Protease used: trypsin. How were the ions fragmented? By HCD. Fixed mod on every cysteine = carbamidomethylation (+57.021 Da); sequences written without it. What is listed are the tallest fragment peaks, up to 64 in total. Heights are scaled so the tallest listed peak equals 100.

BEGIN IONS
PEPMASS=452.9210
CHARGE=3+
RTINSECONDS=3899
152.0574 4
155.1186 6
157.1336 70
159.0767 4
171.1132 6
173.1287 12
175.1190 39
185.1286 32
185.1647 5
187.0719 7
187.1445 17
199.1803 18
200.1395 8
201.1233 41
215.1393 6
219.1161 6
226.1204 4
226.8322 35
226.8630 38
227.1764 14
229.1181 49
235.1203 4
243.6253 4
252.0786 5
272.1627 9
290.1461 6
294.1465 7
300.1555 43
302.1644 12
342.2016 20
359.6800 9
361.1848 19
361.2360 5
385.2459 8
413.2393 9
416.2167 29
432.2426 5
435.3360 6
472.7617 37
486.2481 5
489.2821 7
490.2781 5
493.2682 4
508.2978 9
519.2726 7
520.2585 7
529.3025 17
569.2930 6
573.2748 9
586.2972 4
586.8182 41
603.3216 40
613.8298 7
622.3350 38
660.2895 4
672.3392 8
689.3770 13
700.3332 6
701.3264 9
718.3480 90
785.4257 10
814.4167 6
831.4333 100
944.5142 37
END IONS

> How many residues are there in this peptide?
Its length is 12 residues.

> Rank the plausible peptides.
LADLLLDNKADR
Probability correct: 0.99
Close rivals: -

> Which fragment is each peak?
831.4333 [y7] | 718.3480 [y6] | 157.1336 [a2] | 229.1181 [internal DL] | 300.1555 [b3] | 586.8182 [y10^2] | 201.1233 [internal DL-CO] | 603.3216 [y5] | 175.1190 [y1] | 622.3350 [y11^2] | 944.5142 [y8] | 472.7617 [y8^2] | 185.1286 [b2] | 416.2167 [y7^2] | 342.2016 [internal DLL] | 361.1848 [y3] | 199.1803 [internal LL-CO] | 529.3025 [y9^2] | 227.1764 [internal LL] | 302.1644 [y5^2] | 359.6800 [y6^2] | 272.1627 [a3] | 413.2393 [b4] | 701.3264 [y6-NH3] | 200.1395 [internal KA] | 385.2459 [a4] | 489.2821 [y4] | 187.0719 [internal AD] | 290.1461 [y2] | 700.3332 [y6-H2O] | 490.2781 [b9-NH3^2] | 586.2972 [y5-NH3] | 159.0767 [internal AD-CO]

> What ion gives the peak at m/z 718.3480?
The peak at m/z 718.3480 comes from y6, that is, the last 6 residues (DNKADR), charge 1+.

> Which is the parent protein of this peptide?
Multiphosphoryl transfer protein (fruB, P69812), residues 251 to 262.

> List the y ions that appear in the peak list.
y1, y2, y3, y4, y5, y6, y7, y8, y9, y10 and y11.